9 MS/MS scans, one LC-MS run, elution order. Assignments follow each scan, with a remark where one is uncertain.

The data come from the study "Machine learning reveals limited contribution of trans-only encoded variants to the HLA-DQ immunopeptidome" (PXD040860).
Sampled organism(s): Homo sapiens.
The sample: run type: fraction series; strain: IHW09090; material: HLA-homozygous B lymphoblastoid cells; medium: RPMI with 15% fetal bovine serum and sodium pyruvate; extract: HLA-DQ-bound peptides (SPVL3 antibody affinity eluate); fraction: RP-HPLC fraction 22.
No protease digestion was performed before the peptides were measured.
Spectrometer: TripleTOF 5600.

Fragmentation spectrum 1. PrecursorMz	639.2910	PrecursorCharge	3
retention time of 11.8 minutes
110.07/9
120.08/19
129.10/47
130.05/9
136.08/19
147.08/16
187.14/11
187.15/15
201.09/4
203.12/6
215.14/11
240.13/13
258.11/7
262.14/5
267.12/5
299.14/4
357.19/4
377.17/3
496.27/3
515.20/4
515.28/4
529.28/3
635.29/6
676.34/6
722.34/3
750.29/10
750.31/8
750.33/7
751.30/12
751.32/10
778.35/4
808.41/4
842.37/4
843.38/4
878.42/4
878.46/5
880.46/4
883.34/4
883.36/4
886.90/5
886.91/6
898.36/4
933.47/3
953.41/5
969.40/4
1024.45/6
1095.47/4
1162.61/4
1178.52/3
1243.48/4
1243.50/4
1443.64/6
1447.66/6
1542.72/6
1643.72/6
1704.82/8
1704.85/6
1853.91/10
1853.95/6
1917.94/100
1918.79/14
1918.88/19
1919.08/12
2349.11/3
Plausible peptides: {"AERYDDM[Oxidation]AAAMKAVTEQ": "weak", "AERYDDMAAAM[Oxidation]KAVTEQ": "weak"}
Protein match: 14-3-3 protein beta/alpha (YWHAB, P31946) | Organism: Homo sapiens
Ion assignments (first sequence): immonium Y = 136.08; y1 = 147.08; y1-NH3 = 130.05; b6 = 750.31; y2-H2O = 258.11; b5 = 635.29; b2 = 201.09; b3 = 357.19; y3 = 377.17

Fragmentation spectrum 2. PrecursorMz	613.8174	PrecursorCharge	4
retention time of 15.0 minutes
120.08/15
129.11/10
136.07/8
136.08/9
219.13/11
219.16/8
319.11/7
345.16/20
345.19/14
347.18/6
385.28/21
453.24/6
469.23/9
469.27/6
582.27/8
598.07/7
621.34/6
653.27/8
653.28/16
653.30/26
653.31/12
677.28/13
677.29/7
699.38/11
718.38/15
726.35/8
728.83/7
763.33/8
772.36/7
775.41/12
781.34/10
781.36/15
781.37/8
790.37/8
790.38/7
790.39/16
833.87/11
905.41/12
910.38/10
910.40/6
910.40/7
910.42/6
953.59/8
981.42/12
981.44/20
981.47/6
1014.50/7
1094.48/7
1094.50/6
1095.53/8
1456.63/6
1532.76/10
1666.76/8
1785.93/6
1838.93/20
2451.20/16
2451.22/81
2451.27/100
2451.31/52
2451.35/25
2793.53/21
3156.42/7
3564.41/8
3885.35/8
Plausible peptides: {"[Acetyl]-M[Oxidation]EKTELIQKAKLAEQAERYD": "strong"}
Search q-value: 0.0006 | Protein match: 14-3-3 protein theta (YWHAQ, P27348) | Organism: Homo sapiens | Order taken from the database: M1-E5, Q8-K11, A16-D20
Ion assignments: y5 = 653.30; b5 = 677.28; y13++ = 775.41; y8 = 981.42; y13-NH3 = 1532.76; y6 = 781.34; immonium Y = 136.07; b6 = 790.37; y6-H2O = 763.33; b8-NH3 = 1014.50; b6-H2O = 772.36; y7 = 910.40; y9 = 1094.50

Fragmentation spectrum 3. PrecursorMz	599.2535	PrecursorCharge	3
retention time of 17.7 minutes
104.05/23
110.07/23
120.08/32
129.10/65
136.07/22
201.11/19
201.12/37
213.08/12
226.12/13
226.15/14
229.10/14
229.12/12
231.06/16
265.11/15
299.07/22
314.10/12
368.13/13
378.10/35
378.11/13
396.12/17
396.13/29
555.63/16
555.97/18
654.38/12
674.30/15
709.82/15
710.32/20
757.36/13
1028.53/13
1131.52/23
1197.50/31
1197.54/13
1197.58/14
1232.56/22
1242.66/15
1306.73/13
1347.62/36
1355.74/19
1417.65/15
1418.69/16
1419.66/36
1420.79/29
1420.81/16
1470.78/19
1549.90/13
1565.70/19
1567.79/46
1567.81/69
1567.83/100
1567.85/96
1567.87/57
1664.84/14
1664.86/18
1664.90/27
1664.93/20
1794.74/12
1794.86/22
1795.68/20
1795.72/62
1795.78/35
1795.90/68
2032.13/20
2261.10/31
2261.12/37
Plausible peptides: {"DDM[Oxidation]ADTCGTICHAADKL": "strong"}
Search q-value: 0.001 | Order taken from the database: G8-I10, C11-L17
Ion assignments: prec = 1795.72; y13 = 1347.62; b3 = 378.10; immonium M = 104.05; immonium H = 110.07; y11 = 1131.52; y12 = 1232.56; y14++ iso1 = 710.32; y15 = 1565.70; b2 = 231.06; y14++ = 709.82; y13++ = 674.30; y7 = 757.36; y10 = 1028.53

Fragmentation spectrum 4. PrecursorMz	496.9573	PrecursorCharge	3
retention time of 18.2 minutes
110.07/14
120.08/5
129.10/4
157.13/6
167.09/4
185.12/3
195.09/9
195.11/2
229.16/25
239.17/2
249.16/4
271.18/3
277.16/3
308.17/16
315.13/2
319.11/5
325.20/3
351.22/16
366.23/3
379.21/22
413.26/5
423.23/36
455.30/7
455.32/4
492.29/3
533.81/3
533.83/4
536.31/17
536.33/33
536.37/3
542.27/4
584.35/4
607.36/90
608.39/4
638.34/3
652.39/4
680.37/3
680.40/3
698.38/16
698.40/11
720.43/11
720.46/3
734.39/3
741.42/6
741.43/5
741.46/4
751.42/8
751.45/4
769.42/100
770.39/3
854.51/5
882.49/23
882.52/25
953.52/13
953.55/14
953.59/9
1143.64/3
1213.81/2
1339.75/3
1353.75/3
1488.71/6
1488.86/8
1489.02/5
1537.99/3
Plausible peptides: {"KVNIEGGAIALGHPL": "very strong"}
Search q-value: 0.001 | Protein match: Acetyl-CoA acetyltransferase, cytosolic (ACAT2, Q9BWD1) | Organism: Homo sapiens | Order taken from the database: K1-I4, G12-H13, P14-L15
Ion assignments: b8 = 769.42; y6 = 607.36; y4 = 423.23; y5 = 536.33; y2 = 229.16; b9 = 882.49; ALGH internal = 379.21; b7 = 698.38; LGH internal = 308.17; immonium H = 110.07; b10 = 953.55; y7 = 720.43; GH internal = 195.09; b8-H2O = 751.42; prec = 1488.86; b4 = 455.30; a9 = 854.51; GH-CO internal = 167.09; b5 = 584.35; b11++ = 533.81; b14-H2O = 1339.75; b7-H2O = 680.37

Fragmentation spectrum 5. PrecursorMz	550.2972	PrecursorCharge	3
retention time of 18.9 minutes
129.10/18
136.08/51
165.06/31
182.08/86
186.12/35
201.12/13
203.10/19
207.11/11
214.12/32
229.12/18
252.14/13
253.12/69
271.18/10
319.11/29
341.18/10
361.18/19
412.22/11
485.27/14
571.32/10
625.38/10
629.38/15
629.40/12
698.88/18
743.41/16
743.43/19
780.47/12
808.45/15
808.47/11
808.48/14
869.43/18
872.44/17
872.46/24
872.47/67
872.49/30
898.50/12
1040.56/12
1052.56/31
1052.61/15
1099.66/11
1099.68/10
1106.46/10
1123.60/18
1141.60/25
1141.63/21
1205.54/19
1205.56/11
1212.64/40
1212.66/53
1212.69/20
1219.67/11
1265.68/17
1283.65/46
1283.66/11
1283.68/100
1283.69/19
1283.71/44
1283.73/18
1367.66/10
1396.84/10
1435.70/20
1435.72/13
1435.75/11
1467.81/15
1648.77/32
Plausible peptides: {"VM[Oxidation]RIINEPTAAAIAY": "very strong"}
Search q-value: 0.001 | Protein match: Endoplasmic reticulum chaperone BiP (HSPA5, P11021) | Organism: Homo sapiens | Order taken from the database: V1-I5, T9-A10
Ion assignments: b12 = 1283.68; y1 = 182.08; y2 = 253.12; b7 = 872.47; immonium Y = 136.08; b11 = 1212.64; AAA internal = 214.12; b9-H2O = 1052.56; b10 = 1141.60; b6 = 743.43; b10-H2O = 1123.60; b13++ = 698.88; b12-H2O = 1265.68; b5 = 629.38; b14 = 1467.81; b8++ = 485.27; PTAAA internal = 412.22; b12-CH4SO = 1219.67; b7-CH4SO = 808.47

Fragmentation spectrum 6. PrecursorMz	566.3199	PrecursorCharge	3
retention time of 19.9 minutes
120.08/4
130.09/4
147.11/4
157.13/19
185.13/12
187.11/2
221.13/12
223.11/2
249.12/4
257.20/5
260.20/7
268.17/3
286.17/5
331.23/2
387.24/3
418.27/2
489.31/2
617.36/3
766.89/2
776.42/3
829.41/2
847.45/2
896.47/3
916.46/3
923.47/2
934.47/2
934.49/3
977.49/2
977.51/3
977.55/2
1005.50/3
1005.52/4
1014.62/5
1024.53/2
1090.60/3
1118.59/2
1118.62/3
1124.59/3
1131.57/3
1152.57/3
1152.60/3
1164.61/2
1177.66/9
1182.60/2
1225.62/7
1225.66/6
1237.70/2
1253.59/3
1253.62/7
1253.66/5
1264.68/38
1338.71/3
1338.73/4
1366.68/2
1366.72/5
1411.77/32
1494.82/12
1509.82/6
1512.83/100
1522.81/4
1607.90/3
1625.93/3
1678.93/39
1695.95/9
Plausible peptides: {"ALTFSYGRALQASALK": "very strong"}
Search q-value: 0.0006 | Protein match: Fructose-bisphosphate aldolase A (ALDOA, P04075) | Organism: Homo sapiens | Order taken from the database: G7-R8, A9-L10
Ion assignments: y14 = 1512.83; y12 = 1264.68; y13 = 1411.77; a2 = 157.13; TF-CO internal = 221.13; y14-H2O = 1494.82; b2 = 185.13; y11 = 1177.66; y2 = 260.20; y10 = 1014.62; b3 = 286.17; b13 = 1366.72; y1 = 147.11; immonium F = 120.08; TF internal = 249.12; y1-NH3 = 130.09; b3-H2O = 268.17; b8 = 896.47; y15-H2O = 1607.90; a13 = 1338.71; y6 = 617.36; y15 = 1625.93; y4 = 418.27; y3 = 331.23; y5 = 489.31

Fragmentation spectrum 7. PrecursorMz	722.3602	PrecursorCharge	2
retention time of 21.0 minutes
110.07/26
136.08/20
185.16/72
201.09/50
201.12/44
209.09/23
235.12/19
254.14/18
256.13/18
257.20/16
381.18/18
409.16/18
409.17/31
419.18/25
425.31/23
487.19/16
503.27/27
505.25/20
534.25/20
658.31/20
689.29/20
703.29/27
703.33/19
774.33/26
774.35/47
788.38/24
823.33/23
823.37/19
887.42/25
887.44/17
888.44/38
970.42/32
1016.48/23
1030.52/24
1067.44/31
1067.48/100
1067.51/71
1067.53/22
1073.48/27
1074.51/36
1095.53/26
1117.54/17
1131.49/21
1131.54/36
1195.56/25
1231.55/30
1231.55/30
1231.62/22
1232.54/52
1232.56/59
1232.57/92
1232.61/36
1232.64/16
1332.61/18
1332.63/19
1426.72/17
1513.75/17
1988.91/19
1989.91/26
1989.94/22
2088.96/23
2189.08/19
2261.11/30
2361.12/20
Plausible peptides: {"LVTGGEIASTFDHP": "strong"}
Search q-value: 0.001 | Protein match: T-complex protein 1 subunit beta (CCT2, P78371) | Organism: Homo sapiens | Order taken from the database: L1-V2, T3-G4, S9-P14
Ion assignments: a2 = 185.16; y12 = 1231.55; y6 = 703.29; y10 = 1073.48; immonium H = 110.07; y7 = 774.33; y8 = 887.42; y9 = 1016.48

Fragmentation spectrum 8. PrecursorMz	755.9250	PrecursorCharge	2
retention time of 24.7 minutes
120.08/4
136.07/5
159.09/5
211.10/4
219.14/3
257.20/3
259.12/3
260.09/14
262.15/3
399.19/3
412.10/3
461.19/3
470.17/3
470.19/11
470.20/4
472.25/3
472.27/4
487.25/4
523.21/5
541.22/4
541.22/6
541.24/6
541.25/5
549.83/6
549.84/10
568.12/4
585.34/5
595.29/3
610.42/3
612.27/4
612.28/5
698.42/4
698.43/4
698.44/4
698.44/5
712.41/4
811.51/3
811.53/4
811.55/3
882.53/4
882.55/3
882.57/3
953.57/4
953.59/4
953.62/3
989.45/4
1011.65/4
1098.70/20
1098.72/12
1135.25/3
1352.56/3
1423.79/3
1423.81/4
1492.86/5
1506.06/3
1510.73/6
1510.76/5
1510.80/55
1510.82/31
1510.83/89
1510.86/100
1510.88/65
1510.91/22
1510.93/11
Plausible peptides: {"[Gln->pyro-Glu]-QVSDGAAAILLARRS": "strong"}
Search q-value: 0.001 | Protein match: 3-ketoacyl-CoA thiolase, peroxisomal (ACAA1, P09110) | Organism: Homo sapiens | Order taken from the database: Q1-V2, S3-D4, A8-R13, R14-S15
Ion assignments: prec = 1510.83; b5 = 470.19; y11++ = 549.84; b6 = 541.22; b6-H2O = 523.21; y5-NH3 = 585.34; b7 = 612.27; b2 = 211.10; y6-NH3 = 698.43; y9-NH3 = 953.59; y8-NH3 = 882.55; y7-NH3 = 811.51; y4-NH3 = 472.25; y2 = 262.15

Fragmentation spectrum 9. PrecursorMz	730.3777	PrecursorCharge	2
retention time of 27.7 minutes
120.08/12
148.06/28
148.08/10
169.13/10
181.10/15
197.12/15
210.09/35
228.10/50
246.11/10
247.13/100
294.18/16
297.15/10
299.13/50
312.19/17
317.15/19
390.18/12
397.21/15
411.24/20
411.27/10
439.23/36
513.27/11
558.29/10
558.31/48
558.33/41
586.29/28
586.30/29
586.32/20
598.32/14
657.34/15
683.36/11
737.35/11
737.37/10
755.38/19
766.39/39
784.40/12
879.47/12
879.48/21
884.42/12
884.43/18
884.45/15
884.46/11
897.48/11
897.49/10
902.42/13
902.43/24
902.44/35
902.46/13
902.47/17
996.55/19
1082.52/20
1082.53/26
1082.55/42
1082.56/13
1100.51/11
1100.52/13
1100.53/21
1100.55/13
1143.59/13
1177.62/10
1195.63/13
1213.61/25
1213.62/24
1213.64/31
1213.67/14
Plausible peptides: {"GSTAPVGGGAFPTIVE": "strong"}
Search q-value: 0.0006 | Protein match: Protein disulfide-isomerase A6 (PDIA6, Q15084) | Organism: Homo sapiens | Order taken from the database: G1-T3, P5-V6, G7-F11, P12-T13
Ion assignments: y2 = 247.13; b3-H2O = 228.10; b4-H2O = 299.13; y5 = 558.31; PVGGGA internal = 439.23; b11 = 902.44; y1 = 148.06; b13-H2O = 1082.53; b14 = 1213.62; b13 = 1100.53; b4 = 317.15; b11-H2O = 884.43; b14-H2O = 1195.63; y12 = 1143.59; immonium F = 120.08; b6 = 513.27; b10-H2O = 737.35; b3 = 246.11